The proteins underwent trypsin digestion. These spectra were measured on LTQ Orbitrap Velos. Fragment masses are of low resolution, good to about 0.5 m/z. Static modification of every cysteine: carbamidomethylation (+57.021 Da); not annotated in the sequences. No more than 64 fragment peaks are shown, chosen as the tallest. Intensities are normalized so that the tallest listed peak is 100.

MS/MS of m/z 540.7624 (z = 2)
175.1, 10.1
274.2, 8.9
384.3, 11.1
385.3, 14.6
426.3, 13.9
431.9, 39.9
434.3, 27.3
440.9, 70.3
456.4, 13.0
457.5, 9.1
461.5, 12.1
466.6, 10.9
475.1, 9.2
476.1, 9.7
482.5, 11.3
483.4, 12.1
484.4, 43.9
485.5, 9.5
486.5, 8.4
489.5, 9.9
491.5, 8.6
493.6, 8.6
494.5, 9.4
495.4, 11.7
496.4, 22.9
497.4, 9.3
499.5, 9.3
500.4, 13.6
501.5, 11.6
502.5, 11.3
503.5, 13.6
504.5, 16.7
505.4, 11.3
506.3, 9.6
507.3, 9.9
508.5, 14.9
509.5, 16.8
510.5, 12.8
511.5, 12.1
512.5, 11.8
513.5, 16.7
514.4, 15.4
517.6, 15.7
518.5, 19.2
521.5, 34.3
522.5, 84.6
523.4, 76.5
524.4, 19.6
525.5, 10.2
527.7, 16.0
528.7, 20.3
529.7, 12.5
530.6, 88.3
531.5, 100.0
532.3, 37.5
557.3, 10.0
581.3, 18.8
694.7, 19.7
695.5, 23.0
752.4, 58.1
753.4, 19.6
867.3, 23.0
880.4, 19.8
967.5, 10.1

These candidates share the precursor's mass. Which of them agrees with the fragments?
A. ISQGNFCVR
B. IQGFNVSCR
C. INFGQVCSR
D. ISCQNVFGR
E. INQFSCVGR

Which one? A, ISQGNFCVR. b and y ions matched to peaks: 11 for A, 4 for B, 5 for C, 6 for D and 5 for E.

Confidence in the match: secure
Interpreted peaks:
- 175.1: y1
- 274.2: y2
- 434.3: y3
- 440.9: y7++
- 484.4: y8++
- 531.5: parent-H2O++
- 581.3: y4
- 695.5: y5
- 752.4: y6
- 753.4: y6 isotope
- 880.4: y7
- 967.5: y8